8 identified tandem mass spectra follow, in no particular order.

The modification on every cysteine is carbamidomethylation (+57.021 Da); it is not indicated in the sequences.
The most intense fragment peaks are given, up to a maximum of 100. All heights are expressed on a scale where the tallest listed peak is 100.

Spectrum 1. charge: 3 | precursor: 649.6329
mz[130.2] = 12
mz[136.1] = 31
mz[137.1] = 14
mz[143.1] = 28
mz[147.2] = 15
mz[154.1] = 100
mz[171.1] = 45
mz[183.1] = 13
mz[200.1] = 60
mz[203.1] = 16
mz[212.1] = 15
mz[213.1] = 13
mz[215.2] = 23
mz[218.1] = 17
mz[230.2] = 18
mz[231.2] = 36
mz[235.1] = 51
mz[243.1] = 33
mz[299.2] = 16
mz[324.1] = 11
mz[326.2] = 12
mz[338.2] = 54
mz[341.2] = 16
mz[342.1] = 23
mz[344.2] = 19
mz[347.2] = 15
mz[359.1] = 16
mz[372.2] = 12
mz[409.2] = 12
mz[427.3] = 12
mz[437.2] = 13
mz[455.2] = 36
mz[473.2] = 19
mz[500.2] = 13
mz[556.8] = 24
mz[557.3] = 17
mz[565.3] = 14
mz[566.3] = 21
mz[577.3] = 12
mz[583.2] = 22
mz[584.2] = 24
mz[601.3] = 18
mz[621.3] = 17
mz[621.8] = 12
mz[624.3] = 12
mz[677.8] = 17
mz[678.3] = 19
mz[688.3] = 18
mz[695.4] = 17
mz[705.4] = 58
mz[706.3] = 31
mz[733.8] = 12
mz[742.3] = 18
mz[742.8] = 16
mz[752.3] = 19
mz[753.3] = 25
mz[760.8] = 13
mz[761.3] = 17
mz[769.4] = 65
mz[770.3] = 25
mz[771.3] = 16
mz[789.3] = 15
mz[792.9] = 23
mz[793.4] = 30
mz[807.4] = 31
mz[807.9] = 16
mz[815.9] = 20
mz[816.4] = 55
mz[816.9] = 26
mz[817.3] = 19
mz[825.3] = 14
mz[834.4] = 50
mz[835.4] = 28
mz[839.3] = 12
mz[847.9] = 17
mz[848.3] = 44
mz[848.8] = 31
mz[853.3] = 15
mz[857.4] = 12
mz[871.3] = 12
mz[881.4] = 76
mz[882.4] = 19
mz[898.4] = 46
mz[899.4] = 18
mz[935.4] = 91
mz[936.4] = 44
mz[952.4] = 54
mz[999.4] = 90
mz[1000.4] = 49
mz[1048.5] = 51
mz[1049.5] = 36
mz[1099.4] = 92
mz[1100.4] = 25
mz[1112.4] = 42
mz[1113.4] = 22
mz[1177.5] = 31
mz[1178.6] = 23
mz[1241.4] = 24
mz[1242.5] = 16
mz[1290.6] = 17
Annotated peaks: [(147.2, "y1"), (235.1, "b2"), (409.2, "y3"), (500.2, "y8^2"), (556.8, "y9^2"), (565.3, "y4"), (621.3, "y10^2"), (677.8, "y11^2"), (688.3, "b6-H2O"), (742.3, "y12^2"), (752.3, "y6-NH3"), (760.8, "b13-H2O^2"), (769.4, "y6"), (770.3, "y6 13C"), (793.4, "y13^2"), (834.4, "b14-H2O^2"), (857.4, "y14^2"), (898.4, "y7"), (899.4, "y7 13C"), (999.4, "y8"), (1000.4, "y8 13C"), (1112.4, "y9"), (1113.4, "y9 13C")]
Likeliest peptide: SM[+15.9949]QTELEITEGM[+15.9949]RFDK, high, 99%

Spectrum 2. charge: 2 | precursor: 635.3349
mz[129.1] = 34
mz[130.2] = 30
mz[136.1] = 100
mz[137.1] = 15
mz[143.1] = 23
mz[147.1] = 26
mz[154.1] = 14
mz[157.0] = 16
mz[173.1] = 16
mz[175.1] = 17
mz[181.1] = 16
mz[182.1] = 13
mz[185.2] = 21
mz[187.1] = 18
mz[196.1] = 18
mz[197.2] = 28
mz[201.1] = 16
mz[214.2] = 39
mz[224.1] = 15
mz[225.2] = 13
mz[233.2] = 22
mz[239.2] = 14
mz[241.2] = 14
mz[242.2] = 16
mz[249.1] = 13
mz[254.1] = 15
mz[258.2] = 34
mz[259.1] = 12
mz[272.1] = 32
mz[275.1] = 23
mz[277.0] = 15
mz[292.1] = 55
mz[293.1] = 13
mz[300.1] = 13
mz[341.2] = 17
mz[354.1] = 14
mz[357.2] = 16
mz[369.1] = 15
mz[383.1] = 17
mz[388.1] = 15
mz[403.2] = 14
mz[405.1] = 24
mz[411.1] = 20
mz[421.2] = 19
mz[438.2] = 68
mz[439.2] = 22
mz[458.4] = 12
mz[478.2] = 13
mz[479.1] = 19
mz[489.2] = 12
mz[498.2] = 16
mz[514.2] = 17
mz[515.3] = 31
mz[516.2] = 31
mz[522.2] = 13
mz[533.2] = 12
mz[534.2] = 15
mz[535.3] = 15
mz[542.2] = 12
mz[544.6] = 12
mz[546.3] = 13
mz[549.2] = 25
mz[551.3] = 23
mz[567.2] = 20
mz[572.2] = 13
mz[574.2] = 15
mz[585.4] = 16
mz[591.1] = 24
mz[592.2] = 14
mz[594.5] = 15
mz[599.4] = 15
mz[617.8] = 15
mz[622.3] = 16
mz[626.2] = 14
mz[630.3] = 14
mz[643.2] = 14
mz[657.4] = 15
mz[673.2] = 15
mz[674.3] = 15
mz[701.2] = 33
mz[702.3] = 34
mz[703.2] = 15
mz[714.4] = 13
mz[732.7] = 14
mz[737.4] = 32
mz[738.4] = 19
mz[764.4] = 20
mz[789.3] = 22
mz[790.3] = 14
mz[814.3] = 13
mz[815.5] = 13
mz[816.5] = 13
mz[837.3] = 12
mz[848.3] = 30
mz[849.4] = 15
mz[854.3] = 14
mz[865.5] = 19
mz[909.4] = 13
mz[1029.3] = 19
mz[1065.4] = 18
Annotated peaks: [(129.1, "y1-H2O"), (136.1, "immonium Y"), (147.1, "y1"), (214.2, "a2"), (224.1, "b2-H2O"), (242.2, "b2"), (275.1, "y2"), (388.1, "b3-NH3"), (405.1, "b3"), (421.2, "y3-NH3"), (438.2, "y3"), (439.2, "y3 13C"), (516.2, "b4-NH3"), (533.2, "b4"), (534.2, "y4-NH3"), (551.3, "y4"), (626.2, "parent-H2O^2"), (701.2, "b5-H2O"), (702.3, "b5-NH3"), (703.2, "b5-NH3 13C"), (737.4, "y5"), (738.4, "y5 13C"), (814.3, "b6-H2O"), (865.5, "y6")]
Likeliest peptide: QLYQWIYQK, high, 99%

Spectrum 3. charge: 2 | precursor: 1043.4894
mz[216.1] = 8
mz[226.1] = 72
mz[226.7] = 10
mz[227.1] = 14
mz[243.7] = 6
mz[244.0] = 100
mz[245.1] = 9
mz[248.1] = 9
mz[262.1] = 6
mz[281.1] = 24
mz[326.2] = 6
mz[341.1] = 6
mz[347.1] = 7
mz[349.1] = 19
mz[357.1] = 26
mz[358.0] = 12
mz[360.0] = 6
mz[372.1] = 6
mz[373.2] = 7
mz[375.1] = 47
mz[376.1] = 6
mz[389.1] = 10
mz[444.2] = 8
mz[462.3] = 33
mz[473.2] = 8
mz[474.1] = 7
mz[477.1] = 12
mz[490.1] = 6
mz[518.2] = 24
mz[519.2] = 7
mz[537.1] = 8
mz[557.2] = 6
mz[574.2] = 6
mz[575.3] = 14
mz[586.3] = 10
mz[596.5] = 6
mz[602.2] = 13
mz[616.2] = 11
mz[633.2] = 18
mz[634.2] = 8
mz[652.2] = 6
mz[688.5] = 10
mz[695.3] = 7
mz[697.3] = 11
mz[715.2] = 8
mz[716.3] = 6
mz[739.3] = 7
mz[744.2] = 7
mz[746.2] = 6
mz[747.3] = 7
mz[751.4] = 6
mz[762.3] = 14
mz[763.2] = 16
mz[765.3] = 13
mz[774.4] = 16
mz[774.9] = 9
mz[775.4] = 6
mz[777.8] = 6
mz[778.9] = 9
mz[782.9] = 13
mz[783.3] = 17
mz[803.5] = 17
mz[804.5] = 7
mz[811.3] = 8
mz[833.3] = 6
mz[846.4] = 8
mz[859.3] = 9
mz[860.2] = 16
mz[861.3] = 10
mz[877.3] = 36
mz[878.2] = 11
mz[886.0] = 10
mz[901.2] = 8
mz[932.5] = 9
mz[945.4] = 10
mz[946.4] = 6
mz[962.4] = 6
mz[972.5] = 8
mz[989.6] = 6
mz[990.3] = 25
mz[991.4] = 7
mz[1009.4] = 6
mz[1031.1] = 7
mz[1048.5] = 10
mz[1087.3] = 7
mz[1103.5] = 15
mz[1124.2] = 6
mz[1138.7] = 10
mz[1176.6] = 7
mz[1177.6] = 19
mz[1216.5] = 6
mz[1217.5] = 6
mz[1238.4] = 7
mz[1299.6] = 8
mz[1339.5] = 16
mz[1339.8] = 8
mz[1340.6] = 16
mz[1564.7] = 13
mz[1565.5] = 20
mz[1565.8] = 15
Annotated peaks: [(216.1, "a2"), (226.1, "b2-H2O"), (244.0, "b2"), (248.1, "y2"), (347.1, "a3"), (349.1, "y3"), (357.1, "b3-H2O"), (375.1, "b3"), (376.1, "b3 13C"), (444.2, "y4-H2O"), (462.3, "y4"), (557.2, "y5-H2O"), (575.3, "y5"), (602.2, "b5-NH3"), (688.5, "y6"), (747.3, "b6"), (782.9, "y13^2"), (803.5, "y7"), (804.5, "y7 13C"), (932.5, "y8"), (1176.6, "y10"), (1339.5, "y11"), (1564.7, "y13")]
Likeliest peptide: ENMFPQYEDEDLILTTK, high, 99%

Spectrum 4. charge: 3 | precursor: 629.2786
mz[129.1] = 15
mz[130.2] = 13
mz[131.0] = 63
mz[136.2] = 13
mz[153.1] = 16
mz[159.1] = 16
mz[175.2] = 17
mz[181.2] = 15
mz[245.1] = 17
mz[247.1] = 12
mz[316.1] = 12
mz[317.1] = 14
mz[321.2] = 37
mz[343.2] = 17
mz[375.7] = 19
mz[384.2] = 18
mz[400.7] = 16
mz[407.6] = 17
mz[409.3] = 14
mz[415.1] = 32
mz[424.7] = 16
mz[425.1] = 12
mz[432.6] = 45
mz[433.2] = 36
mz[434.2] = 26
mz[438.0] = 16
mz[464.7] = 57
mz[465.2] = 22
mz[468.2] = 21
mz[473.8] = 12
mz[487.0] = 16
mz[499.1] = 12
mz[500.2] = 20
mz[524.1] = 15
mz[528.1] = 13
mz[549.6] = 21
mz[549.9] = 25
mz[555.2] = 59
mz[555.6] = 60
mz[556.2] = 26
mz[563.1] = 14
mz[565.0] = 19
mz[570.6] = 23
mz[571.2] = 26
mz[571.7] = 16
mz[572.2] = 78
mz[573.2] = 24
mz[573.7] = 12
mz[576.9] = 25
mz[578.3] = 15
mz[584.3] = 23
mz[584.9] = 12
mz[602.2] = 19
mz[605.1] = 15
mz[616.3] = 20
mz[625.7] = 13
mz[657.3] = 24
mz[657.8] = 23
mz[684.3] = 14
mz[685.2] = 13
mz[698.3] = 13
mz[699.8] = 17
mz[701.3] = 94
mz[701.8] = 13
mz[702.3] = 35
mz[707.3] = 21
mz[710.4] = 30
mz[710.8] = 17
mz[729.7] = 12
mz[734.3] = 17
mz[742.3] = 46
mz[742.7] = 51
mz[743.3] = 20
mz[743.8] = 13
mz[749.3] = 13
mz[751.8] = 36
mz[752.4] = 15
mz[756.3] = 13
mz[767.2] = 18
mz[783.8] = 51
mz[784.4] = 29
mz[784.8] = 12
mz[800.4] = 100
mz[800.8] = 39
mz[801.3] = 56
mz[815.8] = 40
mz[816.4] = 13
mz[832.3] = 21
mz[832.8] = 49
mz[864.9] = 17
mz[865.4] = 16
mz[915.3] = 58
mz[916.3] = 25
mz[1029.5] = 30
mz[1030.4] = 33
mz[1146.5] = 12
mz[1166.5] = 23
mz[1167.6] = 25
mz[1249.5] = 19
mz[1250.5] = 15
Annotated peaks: [(131.0, "a2"), (136.2, "immonium Y"), (159.1, "b2"), (175.2, "y1"), (400.7, "y6^2"), (409.3, "y3"), (555.2, "b6-H2O or y4-NH3"), (572.2, "y4"), (657.3, "y10^2"), (684.3, "y5-NH3"), (701.3, "y5"), (707.3, "y11^2"), (742.7, "y12^2"), (800.4, "y6"), (815.8, "y13^2"), (864.9, "y14^2"), (915.3, "y7"), (916.3, "y7 13C"), (1029.5, "y8"), (1166.5, "y9")]
Likeliest peptide: SAPM[+15.9949]AVM[+15.9949]HNDVEYAYR, high, 99%

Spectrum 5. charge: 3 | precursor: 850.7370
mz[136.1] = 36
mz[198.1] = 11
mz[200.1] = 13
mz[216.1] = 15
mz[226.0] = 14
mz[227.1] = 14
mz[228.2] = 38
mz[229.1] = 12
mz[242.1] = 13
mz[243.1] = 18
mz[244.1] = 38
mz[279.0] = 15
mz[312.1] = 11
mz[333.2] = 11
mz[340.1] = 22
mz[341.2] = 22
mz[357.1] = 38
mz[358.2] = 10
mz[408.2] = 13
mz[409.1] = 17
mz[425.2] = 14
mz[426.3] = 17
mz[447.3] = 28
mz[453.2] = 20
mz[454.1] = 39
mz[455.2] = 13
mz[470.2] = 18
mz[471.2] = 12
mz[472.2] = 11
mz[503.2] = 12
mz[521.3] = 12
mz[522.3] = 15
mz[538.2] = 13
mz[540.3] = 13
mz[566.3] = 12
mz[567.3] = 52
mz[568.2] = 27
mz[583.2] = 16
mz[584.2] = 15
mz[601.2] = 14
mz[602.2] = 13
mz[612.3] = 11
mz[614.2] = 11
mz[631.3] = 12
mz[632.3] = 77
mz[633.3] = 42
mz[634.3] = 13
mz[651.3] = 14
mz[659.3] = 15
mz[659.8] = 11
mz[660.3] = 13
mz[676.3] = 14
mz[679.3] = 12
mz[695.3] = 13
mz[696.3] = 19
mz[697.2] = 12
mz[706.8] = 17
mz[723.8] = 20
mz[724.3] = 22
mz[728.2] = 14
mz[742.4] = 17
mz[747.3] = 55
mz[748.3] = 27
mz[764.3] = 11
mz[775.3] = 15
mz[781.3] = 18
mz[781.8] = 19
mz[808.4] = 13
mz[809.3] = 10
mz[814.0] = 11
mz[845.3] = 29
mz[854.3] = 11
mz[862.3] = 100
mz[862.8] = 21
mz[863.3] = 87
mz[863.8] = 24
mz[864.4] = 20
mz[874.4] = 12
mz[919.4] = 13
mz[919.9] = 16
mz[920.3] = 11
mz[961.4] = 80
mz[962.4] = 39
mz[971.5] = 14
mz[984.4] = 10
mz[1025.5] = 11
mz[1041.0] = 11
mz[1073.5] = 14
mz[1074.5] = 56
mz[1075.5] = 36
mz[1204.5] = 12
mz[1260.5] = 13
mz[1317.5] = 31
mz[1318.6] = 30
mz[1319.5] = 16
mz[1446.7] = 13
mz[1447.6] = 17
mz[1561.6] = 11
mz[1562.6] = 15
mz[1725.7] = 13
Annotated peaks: [(136.1, "immonium Y"), (216.1, "a2"), (226.0, "b2-H2O"), (244.1, "b2"), (333.2, "y3"), (340.1, "b3-NH3"), (357.1, "b3"), (358.2, "b3 13C"), (447.3, "y4"), (453.2, "b4-H2O"), (454.1, "b4-NH3"), (455.2, "b4-NH3 13C"), (566.3, "b5-H2O"), (567.3, "b5-NH3"), (631.3, "y12^2"), (632.3, "y6"), (633.3, "y6 13C"), (659.3, "y13^2"), (695.3, "b6-H2O"), (696.3, "b6-NH3"), (724.3, "y14^2"), (747.3, "y7"), (748.3, "y7 13C"), (781.8, "y15^2"), (808.4, "b7-H2O or y22^3"), (862.3, "y8"), (862.8, "y16^2"), (919.9, "y17^2"), (961.4, "y9"), (962.4, "y9 13C"), (971.5, "b8-H2O"), (984.4, "y18^2"), (1041.0, "y19^2"), (1074.5, "y10"), (1075.5, "y10 13C"), (1260.5, "y12"), (1317.5, "y13"), (1318.6, "y13 13C"), (1446.7, "y14"), (1561.6, "y15")]
Likeliest peptide: QDLNLEIYDEGGELVDDGKNTGR, high, 99%

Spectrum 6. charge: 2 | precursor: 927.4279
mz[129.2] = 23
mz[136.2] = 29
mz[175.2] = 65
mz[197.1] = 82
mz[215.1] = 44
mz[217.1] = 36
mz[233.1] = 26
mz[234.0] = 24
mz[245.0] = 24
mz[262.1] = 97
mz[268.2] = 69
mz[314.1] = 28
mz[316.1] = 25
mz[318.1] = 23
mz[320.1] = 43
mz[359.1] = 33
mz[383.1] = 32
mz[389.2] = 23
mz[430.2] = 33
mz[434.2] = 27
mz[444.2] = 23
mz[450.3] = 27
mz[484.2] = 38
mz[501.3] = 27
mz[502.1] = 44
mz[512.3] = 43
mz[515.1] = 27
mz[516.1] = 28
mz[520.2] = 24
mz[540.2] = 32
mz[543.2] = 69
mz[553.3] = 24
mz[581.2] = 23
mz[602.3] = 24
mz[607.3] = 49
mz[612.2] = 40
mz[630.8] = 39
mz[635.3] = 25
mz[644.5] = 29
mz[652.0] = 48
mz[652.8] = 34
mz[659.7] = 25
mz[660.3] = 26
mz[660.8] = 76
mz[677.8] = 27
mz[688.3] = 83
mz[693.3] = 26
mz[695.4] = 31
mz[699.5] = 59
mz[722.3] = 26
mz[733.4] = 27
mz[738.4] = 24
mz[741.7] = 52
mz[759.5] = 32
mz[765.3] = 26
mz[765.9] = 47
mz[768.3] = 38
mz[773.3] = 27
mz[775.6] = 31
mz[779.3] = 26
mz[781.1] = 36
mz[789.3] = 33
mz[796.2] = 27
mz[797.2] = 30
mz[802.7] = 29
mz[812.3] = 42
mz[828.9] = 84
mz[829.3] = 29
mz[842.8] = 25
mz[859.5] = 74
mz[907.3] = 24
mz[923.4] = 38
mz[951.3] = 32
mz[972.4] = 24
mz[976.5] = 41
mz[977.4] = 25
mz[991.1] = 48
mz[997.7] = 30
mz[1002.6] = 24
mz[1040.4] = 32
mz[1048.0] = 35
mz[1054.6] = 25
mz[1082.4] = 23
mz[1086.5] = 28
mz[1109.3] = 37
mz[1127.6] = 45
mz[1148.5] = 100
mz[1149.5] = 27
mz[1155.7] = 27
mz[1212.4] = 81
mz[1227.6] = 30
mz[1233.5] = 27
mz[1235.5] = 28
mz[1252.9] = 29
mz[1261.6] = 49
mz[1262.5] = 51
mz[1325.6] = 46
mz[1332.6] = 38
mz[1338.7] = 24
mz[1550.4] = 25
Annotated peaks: [(175.2, "y1"), (245.0, "b2-NH3"), (262.1, "b2"), (359.1, "b3"), (430.2, "a4"), (501.3, "a5"), (512.3, "b5-NH3"), (607.3, "y5"), (699.5, "b7"), (722.3, "y6"), (779.3, "y7"), (1040.4, "y9"), (1212.4, "y11"), (1325.6, "y12")]
Likeliest peptide: FNPVALGDFNGDGLM[+15.9949]DR, fairly high, 90%

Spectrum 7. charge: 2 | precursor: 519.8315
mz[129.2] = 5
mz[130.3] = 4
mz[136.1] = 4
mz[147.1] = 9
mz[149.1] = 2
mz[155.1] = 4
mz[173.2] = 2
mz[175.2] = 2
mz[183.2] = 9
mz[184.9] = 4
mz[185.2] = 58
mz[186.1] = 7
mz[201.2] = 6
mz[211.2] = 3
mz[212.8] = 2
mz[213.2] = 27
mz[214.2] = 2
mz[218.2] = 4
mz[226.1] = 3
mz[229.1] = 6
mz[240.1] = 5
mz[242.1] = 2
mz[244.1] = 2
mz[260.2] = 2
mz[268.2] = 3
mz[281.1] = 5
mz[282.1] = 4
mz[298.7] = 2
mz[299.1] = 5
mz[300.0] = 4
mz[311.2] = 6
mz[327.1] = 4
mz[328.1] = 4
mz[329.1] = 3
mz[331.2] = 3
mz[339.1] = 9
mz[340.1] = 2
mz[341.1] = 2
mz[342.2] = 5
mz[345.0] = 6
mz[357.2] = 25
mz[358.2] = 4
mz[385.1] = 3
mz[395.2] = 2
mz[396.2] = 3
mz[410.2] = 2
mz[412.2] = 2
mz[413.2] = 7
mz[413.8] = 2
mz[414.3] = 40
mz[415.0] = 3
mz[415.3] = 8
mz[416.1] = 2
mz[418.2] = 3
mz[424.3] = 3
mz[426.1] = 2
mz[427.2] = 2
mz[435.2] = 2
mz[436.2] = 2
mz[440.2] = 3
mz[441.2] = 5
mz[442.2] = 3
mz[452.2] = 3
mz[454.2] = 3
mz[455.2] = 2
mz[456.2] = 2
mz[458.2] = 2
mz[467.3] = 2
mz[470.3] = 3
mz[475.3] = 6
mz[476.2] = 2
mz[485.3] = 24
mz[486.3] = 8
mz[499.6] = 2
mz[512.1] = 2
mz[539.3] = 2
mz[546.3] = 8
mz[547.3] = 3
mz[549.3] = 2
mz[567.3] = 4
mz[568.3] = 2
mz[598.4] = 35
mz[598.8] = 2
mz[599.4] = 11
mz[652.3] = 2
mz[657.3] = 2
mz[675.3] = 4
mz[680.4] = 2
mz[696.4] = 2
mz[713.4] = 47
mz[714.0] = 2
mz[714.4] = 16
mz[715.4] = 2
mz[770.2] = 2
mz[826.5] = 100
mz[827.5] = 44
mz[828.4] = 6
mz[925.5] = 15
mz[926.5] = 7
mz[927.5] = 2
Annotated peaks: [(147.1, "y1"), (185.2, "a2"), (213.2, "b2"), (260.2, "y2"), (339.1, "y3-H2O"), (357.2, "y3"), (358.2, "y3 13C"), (414.3, "y4"), (441.2, "b4"), (485.3, "y5"), (486.3, "y5 13C"), (598.4, "y6"), (713.4, "y7"), (826.5, "y8"), (827.5, "y8 13C"), (925.5, "y9"), (926.5, "y9 13C")]
Likeliest peptide: IVIDIAGPIK, high, 99%

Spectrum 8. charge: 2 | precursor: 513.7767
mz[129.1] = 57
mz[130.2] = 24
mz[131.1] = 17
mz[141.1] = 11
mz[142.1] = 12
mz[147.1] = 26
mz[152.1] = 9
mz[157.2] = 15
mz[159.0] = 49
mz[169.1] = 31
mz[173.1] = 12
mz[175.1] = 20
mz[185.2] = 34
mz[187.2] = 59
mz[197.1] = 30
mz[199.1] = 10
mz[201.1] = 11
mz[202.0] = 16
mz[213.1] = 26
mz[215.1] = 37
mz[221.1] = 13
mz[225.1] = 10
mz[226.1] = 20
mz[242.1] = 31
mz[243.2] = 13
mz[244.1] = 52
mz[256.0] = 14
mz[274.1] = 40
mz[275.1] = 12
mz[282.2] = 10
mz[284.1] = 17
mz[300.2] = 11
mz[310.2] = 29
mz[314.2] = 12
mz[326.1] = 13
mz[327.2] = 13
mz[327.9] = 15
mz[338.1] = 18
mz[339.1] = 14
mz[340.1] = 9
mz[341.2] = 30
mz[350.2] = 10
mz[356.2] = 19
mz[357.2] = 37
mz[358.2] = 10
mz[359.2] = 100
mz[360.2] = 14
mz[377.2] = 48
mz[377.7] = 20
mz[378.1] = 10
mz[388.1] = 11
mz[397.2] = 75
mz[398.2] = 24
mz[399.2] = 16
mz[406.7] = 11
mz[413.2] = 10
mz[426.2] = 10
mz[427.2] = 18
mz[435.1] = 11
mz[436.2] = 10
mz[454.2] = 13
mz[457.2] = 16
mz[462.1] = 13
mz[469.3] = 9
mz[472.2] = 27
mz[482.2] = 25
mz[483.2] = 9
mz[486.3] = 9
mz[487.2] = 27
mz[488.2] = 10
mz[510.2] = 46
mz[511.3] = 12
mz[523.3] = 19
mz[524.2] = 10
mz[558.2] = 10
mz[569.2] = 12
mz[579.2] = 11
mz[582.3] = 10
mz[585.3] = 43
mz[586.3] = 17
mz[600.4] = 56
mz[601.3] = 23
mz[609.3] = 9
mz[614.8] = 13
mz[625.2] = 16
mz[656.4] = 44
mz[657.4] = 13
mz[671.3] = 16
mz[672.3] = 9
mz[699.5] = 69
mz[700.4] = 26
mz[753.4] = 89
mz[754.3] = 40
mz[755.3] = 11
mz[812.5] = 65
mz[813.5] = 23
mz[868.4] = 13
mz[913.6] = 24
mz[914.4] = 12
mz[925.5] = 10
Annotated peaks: [(129.1, "y1-H2O"), (141.1, "b2-H2O"), (147.1, "y1"), (159.0, "b2"), (226.1, "y2-H2O"), (244.1, "y2"), (256.0, "b3-H2O"), (274.1, "b3"), (357.2, "y3"), (358.2, "y3 13C"), (377.2, "y7^2"), (472.2, "y4"), (585.3, "y5"), (586.3, "y5 13C"), (656.4, "y6"), (657.4, "y6 13C"), (753.4, "y7"), (754.3, "y7 13C"), (868.4, "y8"), (925.5, "y9")]
Likeliest peptide: TGDPALDLPK, high, 99%

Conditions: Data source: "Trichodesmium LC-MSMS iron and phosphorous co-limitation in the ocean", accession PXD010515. Species: Trichodesmium erythraeum IMS101. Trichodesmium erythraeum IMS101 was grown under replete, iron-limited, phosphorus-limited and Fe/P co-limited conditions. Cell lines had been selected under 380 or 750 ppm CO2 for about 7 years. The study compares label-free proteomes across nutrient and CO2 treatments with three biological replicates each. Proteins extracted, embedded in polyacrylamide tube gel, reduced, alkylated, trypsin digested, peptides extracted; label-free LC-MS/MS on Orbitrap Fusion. Proteins were proteolysed with trypsin. Which instrument? Orbitrap Fusion. Fragment m/z values are accurate only to about 0.5.